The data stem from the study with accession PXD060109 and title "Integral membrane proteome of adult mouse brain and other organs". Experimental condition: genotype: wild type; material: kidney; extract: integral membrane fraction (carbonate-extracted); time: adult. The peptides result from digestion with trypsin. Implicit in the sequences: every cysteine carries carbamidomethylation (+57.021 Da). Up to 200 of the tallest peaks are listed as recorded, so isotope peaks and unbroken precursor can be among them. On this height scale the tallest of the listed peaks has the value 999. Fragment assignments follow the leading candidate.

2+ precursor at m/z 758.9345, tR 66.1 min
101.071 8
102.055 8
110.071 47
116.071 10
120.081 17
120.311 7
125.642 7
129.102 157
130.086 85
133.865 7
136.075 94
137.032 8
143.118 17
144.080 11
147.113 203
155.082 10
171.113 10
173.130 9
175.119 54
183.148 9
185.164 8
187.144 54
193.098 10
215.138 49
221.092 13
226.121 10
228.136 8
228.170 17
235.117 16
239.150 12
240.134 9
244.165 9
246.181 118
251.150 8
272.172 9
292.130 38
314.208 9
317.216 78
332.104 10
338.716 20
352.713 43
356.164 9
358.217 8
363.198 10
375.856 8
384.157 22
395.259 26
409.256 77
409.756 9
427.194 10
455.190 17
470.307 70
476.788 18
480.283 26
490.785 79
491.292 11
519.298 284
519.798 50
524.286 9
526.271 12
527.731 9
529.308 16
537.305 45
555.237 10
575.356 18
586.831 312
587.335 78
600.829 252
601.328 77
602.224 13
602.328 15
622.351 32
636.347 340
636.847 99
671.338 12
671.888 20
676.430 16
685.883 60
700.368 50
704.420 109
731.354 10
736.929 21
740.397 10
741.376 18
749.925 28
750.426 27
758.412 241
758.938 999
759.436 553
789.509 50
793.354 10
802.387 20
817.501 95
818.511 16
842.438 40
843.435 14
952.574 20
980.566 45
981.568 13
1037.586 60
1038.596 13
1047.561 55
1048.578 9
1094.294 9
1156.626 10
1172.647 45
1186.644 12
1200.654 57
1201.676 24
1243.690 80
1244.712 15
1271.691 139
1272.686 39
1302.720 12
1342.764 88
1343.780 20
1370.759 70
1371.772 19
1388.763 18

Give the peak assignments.
y1 +K	147.113
y2 +V	246.181
y3 +A	317.216
y4 +Y	480.283
y5 +G	537.305
y6 +Y	700.368
y9 +PHI	1047.561
y9^2	524.286
y11 +VR	1302.720
b2 +TL	215.138
b3 +V	314.208
b4 +R	470.307
b6 +PH	704.420
b6^2	352.713
b7 +I	817.501
b7^2	409.256
b8 +Y	980.566
b8^2	490.785
b9 +G	1037.586
b9^2	519.298
b10 +Y	1200.654
b10^2	600.829
b11 +A	1271.691
b11^2	636.347
b12 +V	1370.759
b12^2	685.883
y1-H2O	129.102
y1-NH3	130.086
y2-H2O	228.170
y10-NH3	1186.644
a2	187.144
a7	789.509
a8	952.574
a11	1243.690
a12	1342.764
parent-H2O^2	749.925
parent^2	758.938
internal AV-CO	143.118
internal AV	171.113
internal YG-CO	193.098
internal YG	221.092
internal PH	235.117
internal HI	251.150
internal GYA	292.130
internal YGY	384.157
internal YGYA	455.190
internal PHIYGY	731.354
immonium H	110.071
immonium Y	136.075
b7^2 13C	409.756
b8^2 13C	491.292
b9^2 13C	519.798
b10^2 13C	601.328
b11^2 13C	636.847
parent-H2O^2 13C	750.426
parent^2 13C	759.436
b7 13C	818.511
b8 13C	981.568
b9 13C	1038.596
b11 13C	1272.686
b12 13C	1371.772

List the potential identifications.
TLVRPHIYGYAVK, very high, 99%

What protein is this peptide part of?
Thiol methyltransferase 1A2 (Tmt1a2, Q76I24), residues 232 to 244 (other genes whose proteins hold it: 2).

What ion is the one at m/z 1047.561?
Peak at m/z 1047.561, assigned y9: the last 9 residues (PHIYGYAVK), charge 1+.

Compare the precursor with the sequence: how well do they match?
Since the calculated m/z is 758.9354, the error works out to -1.1 ppm.